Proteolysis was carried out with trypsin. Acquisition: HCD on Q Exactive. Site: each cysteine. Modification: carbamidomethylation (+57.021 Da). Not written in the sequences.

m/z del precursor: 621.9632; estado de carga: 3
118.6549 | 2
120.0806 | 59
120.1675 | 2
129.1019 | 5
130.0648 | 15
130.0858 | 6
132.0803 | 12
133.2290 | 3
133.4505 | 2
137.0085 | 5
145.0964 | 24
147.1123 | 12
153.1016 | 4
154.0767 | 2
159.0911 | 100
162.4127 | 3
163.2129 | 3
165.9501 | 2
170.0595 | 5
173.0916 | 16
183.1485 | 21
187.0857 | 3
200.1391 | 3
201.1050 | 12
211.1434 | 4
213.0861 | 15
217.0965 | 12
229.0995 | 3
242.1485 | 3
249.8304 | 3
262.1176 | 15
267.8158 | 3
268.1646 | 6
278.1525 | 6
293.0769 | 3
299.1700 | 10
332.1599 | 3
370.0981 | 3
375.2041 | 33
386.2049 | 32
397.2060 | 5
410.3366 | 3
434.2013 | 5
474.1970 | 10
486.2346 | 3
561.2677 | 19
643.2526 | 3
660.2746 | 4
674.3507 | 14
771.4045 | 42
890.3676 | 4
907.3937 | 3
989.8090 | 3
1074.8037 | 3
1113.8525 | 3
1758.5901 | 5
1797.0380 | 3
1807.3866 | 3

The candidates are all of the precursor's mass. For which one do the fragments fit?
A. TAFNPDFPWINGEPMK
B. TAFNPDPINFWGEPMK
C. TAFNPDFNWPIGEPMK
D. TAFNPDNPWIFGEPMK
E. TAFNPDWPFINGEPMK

TAFNPDFNWPIGEPMK, labeled C. b and y ions matched: 6 for A, 6 for B, 10 for C, 6 for D and 6 for E.

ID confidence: near certain
Annotated peaks:
120.0806 Imm-F
129.1019 y1-18
130.0858 y1-17
145.0964 a2
147.1123 y1
159.0911 Imm-W
173.0916 b2
183.1485 int(PI-28)
201.1050 int(PM-28)
211.1434 int(PI)
213.0861 int(PD)
229.0995 int(PM)
262.1176 int(FN)
268.1646 int(PIG)
278.1525 y2
375.2041 y3
386.2049 y7^2
397.2060 int(PIGE)
434.2013 b4
474.1970 int(FNPD)
486.2346 y4-18
561.2677 y5
660.2746 int(PDFNW)
674.3507 y6
771.4045 y7
890.3676 b8-17
907.3937 b8